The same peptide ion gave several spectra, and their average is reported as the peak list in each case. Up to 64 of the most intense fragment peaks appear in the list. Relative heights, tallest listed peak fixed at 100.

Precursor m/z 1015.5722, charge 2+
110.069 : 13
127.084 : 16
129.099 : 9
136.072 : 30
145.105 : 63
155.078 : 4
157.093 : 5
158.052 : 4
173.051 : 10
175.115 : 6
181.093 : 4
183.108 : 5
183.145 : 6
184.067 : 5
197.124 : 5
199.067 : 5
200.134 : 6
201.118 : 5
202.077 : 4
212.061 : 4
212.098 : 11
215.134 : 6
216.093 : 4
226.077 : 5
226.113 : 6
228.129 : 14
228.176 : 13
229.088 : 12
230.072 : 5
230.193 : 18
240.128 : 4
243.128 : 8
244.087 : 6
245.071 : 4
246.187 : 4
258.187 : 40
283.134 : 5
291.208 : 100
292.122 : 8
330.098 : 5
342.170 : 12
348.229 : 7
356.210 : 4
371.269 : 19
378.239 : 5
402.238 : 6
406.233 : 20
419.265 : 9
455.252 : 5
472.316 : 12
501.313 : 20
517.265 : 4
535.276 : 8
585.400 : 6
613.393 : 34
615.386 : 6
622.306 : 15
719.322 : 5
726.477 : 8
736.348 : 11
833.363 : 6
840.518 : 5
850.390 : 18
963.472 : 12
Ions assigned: 291.208 y1 +K[+144.1021], 406.233 y2 +D, 535.276 y3 +E, 622.306 y4 +S, 736.348 y5 +N, 850.390 y6 +N, 963.472 y7 +I, 258.187 b1 +[+144.1021]-I, 371.269 b2 +I, 613.393 b4 +EI, 726.477 b5 +L, 840.518 b6 +N, 517.265 y3-H2O, 719.322 y5-NH3, 833.363 y6-NH3, 230.193 a1, 472.316 a3, 585.400 a4, 184.067 int. NS-H2O, 200.134 int. LN-CO, 202.077 int. NS, 215.134 int. IE-CO, 228.129 int. LN, 229.088 int. NN, 243.128 int. IE, 245.071 int. ED, 342.170 int. LNN, 356.210 int. IEI, 455.252 int. ILNN, 145.105 whole tag
Peptide call: [+144.1021]-IIEILNNIINNSEDK[+144.1021], confident
Mods: an iTRAQ 4-plex tag on the N-terminus and an iTRAQ 4-plex tag on K15 | Chemical formula: C83[13C]6H152N22[15N]2O29 | Theoretical neutral mass: 2029.1299 Da | Bond coverage: 12 of 14 | Residues the ladder does not order: E3-I4, N7-I8

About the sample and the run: Sampled organism(s): Plasmodium falciparum. For these spectra the fragmentation method was HCD.